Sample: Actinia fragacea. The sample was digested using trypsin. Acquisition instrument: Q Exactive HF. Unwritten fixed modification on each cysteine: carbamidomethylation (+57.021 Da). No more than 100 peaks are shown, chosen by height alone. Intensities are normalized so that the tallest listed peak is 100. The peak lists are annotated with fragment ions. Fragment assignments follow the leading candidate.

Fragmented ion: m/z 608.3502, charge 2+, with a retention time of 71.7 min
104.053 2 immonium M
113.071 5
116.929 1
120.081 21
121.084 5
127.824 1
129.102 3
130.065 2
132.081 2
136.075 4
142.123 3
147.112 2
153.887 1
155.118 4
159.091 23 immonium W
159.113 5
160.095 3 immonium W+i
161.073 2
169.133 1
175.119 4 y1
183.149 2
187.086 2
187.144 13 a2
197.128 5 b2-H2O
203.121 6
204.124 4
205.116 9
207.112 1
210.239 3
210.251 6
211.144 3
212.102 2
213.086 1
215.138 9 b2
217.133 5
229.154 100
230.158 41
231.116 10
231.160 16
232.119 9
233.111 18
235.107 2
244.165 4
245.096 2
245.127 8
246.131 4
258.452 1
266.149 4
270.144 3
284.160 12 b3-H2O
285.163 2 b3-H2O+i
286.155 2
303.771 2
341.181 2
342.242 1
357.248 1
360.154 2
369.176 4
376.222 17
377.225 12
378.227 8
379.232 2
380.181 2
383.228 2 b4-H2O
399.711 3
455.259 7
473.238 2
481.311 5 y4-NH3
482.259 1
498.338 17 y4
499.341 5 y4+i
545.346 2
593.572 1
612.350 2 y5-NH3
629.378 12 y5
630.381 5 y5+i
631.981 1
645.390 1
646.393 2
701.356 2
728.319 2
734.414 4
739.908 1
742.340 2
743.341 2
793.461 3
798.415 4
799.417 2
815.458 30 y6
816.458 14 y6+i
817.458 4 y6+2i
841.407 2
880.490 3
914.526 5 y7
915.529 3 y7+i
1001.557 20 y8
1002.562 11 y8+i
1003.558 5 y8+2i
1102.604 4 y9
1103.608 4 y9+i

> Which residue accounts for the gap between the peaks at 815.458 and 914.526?
Between the peaks lies a gap of 99.068, matching valine (V), for which the residue mass is 99.068.

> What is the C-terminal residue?
R, arginine.

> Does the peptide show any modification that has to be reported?
No, there is none to report.

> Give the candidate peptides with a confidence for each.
{"ITSVWMPLIR": "99%"}

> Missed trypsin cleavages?
The peptide contains none.

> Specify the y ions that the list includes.
y1, y4, y5, y6, y7, y8 and y9.

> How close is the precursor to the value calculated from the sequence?
The calculated value is m/z 608.3496, and the resulting error is +1.1 ppm.